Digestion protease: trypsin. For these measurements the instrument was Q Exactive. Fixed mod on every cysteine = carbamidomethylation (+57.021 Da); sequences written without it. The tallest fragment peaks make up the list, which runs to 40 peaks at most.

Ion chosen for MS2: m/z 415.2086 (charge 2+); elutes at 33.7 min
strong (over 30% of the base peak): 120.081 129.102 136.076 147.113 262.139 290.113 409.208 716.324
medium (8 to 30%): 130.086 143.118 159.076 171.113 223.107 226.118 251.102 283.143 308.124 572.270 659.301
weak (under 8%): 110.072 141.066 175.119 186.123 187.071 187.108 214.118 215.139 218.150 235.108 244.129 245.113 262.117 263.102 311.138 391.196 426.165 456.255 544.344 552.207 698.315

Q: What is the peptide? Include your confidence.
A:
1. LGSYFDK, very high

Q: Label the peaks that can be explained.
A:
120.081  immonium F
129.102  y1-H2O
130.086  y1-NH3
136.076  immonium Y
143.118  a2
147.113  y1
171.113  b2
223.107  SY-CO internal
235.108  FD-CO internal
244.129  y2-H2O
245.113  y2-NH3
251.102  SY internal
262.139  y2
263.102  FD internal
283.143  YF-CO internal
290.113  GSY-H2O internal
308.124  GSY internal
311.138  YF internal
391.196  y3-H2O
409.208  y3
426.165  YFD internal
572.270  y4
659.301  y5
698.315  y6-H2O
716.324  y6